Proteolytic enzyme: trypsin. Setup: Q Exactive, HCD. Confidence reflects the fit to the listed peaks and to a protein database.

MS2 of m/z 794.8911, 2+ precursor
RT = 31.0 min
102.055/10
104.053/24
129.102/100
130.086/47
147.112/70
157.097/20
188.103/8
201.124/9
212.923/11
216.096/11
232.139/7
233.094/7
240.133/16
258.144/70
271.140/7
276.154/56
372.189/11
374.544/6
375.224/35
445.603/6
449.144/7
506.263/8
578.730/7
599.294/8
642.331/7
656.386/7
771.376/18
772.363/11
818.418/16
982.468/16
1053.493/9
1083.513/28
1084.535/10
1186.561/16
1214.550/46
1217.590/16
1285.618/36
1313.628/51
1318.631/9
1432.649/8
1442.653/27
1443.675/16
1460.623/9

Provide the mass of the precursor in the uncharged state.
1587.768 Da [(m/z − 1.00728) × 2].

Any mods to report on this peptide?
No.

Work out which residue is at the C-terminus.
Residue: lysine (K).

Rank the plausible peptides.
GVNTGGREPNTMVEK [confident]

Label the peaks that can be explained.
  102.055 imm(E)
  104.053 imm(M)
  129.102 a2
  130.086 y1-NH3
  147.112 y1
  157.097 b2
  188.103 int. NT-CO
  216.096 int. NT
  233.094 int. TM
  258.144 y2-H2O
  271.140 b3
  276.154 y2
  372.189 b4
  375.224 y3
  506.263 y4
  642.331 b7
  771.376 b8
  982.468 b10
  1083.513 b11
  1186.561 a12
  1214.550 b12
  1217.590 y11
  1313.628 b13
  1318.631 y12
  1442.653 b14

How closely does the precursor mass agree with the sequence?
The mass error is +0.1 ppm, as the calculated m/z is 794.8910.

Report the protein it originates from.
Transport and Golgi organization protein 1 homolog (MIA3, Q5JRA6), residues 798 to 812.

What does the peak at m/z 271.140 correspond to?
The ion at m/z 271.140 is b3, corresponding to the first 3 residues (GVN), charge 1+.

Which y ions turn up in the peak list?
y1, y2, y3, y4, y11 and y12.